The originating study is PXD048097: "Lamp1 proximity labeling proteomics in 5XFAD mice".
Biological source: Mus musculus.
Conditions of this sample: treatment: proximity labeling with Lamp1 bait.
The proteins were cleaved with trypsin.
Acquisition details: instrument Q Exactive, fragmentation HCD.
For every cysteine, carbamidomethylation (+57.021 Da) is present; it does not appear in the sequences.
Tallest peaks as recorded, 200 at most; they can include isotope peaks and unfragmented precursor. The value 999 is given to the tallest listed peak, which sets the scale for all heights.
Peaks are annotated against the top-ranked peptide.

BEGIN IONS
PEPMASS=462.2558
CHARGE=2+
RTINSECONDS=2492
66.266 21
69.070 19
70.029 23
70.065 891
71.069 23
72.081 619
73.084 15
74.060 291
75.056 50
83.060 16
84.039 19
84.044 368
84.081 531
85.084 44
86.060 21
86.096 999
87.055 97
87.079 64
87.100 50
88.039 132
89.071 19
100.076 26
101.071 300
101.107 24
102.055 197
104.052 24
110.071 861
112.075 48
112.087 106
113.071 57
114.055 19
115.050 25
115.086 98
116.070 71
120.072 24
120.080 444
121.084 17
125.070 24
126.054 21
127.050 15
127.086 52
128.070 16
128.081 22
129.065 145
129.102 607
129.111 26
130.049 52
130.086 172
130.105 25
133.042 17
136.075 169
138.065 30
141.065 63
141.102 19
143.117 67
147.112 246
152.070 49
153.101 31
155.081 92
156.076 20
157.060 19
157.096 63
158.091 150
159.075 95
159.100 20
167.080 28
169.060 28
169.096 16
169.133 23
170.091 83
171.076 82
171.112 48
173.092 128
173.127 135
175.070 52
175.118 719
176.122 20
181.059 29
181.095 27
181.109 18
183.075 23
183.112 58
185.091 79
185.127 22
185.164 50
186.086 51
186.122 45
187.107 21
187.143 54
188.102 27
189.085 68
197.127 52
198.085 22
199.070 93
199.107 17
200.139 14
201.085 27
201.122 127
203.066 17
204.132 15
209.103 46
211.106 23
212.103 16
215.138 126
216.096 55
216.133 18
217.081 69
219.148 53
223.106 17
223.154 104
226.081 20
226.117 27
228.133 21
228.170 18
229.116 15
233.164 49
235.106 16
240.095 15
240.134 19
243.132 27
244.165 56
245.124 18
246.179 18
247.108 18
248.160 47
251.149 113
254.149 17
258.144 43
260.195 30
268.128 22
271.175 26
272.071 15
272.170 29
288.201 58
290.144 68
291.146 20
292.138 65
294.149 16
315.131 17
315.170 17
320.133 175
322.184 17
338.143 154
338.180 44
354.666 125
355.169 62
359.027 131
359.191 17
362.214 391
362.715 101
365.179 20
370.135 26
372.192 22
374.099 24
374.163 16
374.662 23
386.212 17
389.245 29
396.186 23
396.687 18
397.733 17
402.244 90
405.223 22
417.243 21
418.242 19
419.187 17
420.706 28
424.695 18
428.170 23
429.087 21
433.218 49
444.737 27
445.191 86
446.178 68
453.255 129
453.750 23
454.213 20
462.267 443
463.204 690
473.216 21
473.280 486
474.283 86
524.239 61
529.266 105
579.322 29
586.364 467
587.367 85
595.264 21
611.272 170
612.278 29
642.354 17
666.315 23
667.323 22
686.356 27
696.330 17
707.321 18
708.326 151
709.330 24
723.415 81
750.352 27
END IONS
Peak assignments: 86.096 L/I immonium | 110.071 H immonium | 175.118 y1 | 473.280 y4 | 586.364 y5 | 362.214 y6^2+ | 84.044 E-18 immonium | 102.055 a1 | 320.133 b3-18 | 338.143 b3 | 158.091 y1-17 | 173.092 a2 | 112.087 R-17 immonium | 362.715 y6^2+ 13C | 87.055 N immonium | 402.244 y3 | 474.283 y4 13C | 587.367 y5 13C | 723.415 y6 | 288.201 y2 | 87.100 L/I immonium 13C | 433.218 b4-18 | 201.085 b2 | 226.117 b4^2+ | 129.111 R immonium | 271.175 y2-17 | 183.075 b2-18 | 176.122 y1 13C | 397.733 y7^2+ | 322.184 internal-AHL
Interpretation: EAHLANLR, 0.99
Modified residues: none
Monoisotopic mass: 922.4985 Da
Mass error: -1.5 ppm
Share of listed intensity explained: 34%
Backbone bonds with an ion: 7 of 7
Species: Mus musculus
Residues the ladder does not order: none